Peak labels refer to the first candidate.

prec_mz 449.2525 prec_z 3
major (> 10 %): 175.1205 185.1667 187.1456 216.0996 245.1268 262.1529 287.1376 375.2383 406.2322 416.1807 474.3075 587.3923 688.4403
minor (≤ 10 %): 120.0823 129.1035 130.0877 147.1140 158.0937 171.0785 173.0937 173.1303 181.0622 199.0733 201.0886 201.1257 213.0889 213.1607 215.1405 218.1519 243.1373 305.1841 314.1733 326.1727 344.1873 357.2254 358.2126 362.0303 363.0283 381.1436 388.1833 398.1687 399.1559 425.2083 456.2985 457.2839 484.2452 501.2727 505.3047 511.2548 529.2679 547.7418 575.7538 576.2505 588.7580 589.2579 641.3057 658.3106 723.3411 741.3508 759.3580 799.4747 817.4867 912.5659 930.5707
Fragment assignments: y1 at 175.1205, y2 at 262.1529, y3 at 375.2383, y4 at 474.3075, y5 at 587.3923, y6 at 688.4403, y7 at 817.4867, y8 at 930.5707, b2 at 216.0996, b3 at 287.1376, b4 at 416.1807, b5 at 529.2679, b6 at 658.3106, b7 at 759.3580, y1-NH3 at 158.0937, y2-NH3 at 245.1268, y3-H2O at 357.2254, y3-NH3 at 358.2126, y4-H2O at 456.2985, y4-NH3 at 457.2839, y7-H2O at 799.4747, y8-H2O at 912.5659, b2-NH3 at 199.0733, b4-H2O at 398.1687, b4-NH3 at 399.1559, b5-H2O at 511.2548, b7-H2O at 741.3508, a4 at 388.1833, a5 at 501.2727, AE-CO internal at 173.0937, LS-CO internal at 173.1303, LV-CO internal at 185.1667, TL-CO internal at 187.1456, AE internal at 201.0886, LS internal at 201.1257, LV internal at 213.1607, TL internal at 215.1405, EL internal at 243.1373, AEL internal at 314.1733, LET-H2O internal at 326.1727, LET internal at 344.1873
Matches:
#1 SQAELETLVLSR - very strong
Mods: none
Formula: C57H100N16O21
Share of listed intensity explained: 82%
Source protein: Perilipin-5 (PLIN5, Q00G26)
Organism: Homo sapiens
Order not shown by the fragments: S1-Q2

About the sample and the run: The sample was obtained from Homo sapiens. Digestion was done with trypsin. The fragments were produced by HCD.